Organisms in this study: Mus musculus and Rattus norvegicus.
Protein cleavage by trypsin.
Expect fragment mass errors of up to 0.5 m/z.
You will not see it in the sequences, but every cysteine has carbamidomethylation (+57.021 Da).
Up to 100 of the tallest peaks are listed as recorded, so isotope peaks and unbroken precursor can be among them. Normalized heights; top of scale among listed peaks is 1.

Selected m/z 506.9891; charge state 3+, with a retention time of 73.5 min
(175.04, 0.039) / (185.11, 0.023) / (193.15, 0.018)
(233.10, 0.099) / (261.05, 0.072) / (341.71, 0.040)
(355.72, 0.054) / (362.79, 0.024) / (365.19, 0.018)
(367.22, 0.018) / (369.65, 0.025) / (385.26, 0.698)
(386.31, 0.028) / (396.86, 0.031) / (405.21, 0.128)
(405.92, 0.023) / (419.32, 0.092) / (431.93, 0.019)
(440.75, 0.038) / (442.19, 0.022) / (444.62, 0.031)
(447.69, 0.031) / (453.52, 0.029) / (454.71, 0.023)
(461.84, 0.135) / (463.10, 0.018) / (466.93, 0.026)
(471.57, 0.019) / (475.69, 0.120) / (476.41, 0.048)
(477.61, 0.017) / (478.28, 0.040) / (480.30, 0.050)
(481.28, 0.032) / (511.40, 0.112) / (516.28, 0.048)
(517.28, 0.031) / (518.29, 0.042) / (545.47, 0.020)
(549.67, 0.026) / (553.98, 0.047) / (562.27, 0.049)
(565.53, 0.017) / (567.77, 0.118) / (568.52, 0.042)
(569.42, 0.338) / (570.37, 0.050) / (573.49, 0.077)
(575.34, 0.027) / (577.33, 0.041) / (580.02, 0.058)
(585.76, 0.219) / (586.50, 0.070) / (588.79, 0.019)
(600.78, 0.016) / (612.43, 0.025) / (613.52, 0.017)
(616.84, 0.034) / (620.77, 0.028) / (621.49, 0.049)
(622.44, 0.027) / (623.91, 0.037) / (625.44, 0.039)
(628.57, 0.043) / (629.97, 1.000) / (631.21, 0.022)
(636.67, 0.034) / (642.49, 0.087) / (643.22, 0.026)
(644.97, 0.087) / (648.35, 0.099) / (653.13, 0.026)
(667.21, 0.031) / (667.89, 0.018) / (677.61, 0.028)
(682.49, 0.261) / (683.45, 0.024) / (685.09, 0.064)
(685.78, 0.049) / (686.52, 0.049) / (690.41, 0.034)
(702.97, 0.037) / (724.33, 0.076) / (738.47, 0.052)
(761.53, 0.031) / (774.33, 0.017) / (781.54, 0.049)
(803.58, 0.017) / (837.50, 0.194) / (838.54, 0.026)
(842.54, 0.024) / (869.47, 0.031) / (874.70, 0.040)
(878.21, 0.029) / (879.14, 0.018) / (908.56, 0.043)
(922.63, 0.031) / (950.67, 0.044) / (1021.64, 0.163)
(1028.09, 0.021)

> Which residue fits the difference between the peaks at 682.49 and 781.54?
The gap amounts to 99.05; the matching residue is valine (V) at residue mass 99.07.

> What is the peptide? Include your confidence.
FILNHLVLAIPLR (prob. 99%)

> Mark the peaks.
y(11)++ = 629.97 | y(3) = 385.26 | y(5) = 569.42 | y(6) = 682.49 | b(7) = 837.50 | b(9) = 1021.64 | b(8)++ = 475.69 | b(10)++ = 567.77 | b(9)++ = 511.40 | a(2) = 233.10 | b(7)++ = 419.32 | b(6) = 738.47 | y(5) iso1 = 570.37 | y(12)++ = 686.52 | y(7) = 781.54 | b(8) = 950.67 | y(6)++ = 341.71 | y(1) = 175.04 | b(5) = 625.44 | y(3) iso1 = 386.31 | b(7) iso1 = 838.54 | y(6) iso1 = 683.45

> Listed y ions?
y1, y3, y5, y6, y7, y11 and y12.